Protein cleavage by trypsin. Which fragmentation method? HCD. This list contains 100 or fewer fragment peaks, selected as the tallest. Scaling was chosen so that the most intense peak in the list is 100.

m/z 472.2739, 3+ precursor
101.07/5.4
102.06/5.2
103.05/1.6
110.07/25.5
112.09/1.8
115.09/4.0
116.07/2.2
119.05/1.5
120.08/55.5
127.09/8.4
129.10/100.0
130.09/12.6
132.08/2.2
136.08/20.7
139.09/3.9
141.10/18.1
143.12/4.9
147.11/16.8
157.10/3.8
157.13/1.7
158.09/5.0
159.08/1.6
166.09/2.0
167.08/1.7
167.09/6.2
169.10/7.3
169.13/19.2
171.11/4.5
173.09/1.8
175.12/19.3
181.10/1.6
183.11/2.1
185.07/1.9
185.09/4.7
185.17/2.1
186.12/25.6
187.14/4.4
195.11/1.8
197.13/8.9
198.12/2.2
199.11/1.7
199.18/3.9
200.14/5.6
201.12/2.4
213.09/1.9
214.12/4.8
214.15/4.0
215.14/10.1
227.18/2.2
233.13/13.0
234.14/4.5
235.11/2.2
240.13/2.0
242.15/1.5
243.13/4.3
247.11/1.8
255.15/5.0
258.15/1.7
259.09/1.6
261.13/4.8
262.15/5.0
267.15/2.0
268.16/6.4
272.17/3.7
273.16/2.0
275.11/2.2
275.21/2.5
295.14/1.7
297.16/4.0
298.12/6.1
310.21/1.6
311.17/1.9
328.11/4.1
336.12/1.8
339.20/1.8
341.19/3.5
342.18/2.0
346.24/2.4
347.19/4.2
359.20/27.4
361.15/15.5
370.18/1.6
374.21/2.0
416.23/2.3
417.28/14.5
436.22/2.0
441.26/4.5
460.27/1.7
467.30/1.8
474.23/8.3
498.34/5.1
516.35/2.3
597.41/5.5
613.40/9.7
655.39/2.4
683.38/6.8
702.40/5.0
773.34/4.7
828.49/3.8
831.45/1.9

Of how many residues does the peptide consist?
Its length is 13 residues.

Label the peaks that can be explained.
y1+ +K at 147.11; y2+ +K at 275.21; y3+ +A at 346.24; y4+ +A at 417.28; y5+ +V at 516.35; y6+ +P at 613.40; y8+ +TN at 828.49; b2+ +NV at 214.12; b3+ +M[Oxidation] at 361.15; b4+ +I at 474.23; y1-H2O+ at 129.10; y1-NH3+ at 130.09; b3-CH4SO+ at 297.16; a2+ at 186.12

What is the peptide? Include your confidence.
NVM[Oxidation]ILTNPVAAKK
How sure: very high, 99%
Probably co-isolated: RVNAIEHVIIPR (3+, m/z 472.95): y1+ at 175.12; y2+ at 272.17; b4+ at 441.26; y4+ at 498.34; y5+ at 597.41; b6+ at 683.38